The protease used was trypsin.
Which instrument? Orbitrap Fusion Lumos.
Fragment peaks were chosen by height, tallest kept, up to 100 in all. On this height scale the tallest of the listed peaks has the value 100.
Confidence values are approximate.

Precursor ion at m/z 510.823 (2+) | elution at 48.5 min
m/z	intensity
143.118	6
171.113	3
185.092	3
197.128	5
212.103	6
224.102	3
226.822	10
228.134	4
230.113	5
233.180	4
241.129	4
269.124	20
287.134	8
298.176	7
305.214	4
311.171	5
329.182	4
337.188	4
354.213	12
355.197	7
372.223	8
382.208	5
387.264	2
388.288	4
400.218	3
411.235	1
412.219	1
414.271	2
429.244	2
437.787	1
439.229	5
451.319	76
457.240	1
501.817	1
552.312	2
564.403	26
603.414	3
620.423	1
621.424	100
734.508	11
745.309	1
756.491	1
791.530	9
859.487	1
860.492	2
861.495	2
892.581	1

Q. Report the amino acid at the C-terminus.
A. Lysine, symbol K.

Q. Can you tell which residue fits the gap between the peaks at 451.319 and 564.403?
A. For a gap of 113.084, the match is leucine or isoleucine (L/I), with residue mass 113.084.

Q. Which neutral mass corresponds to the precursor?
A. Using (m/z − 1.00728) × 2, the mass is 1019.631 Da.

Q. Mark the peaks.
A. 451.319 -> y1 | 564.403 -> y2 | 621.424 -> y3 | 734.508 -> y4 | 791.530 -> y5 | 892.581 -> y6 | 230.113 -> b3 | 287.134 -> b4 | 400.218 -> b5 | 457.240 -> b6 | 603.414 -> y3-H2O | 437.787 -> y6-H2O²⁺ | 212.103 -> b3-H2O | 269.124 -> b4-H2O | 382.208 -> b5-H2O | 439.229 -> b6-H2O | 552.312 -> b7-H2O | 372.223 -> a5 | 429.244 -> a6 | 501.817 -> p-H2O²⁺ | 143.118 -> internal-GL-CO | 171.113 -> internal-GL | 228.134 -> internal-GLG | 329.182 -> internal-TGLG | 305.214 -> cleaved tag

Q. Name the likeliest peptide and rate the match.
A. GATGLGLK(tmtpro) (prob. 99%)

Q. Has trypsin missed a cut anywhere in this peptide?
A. No, none.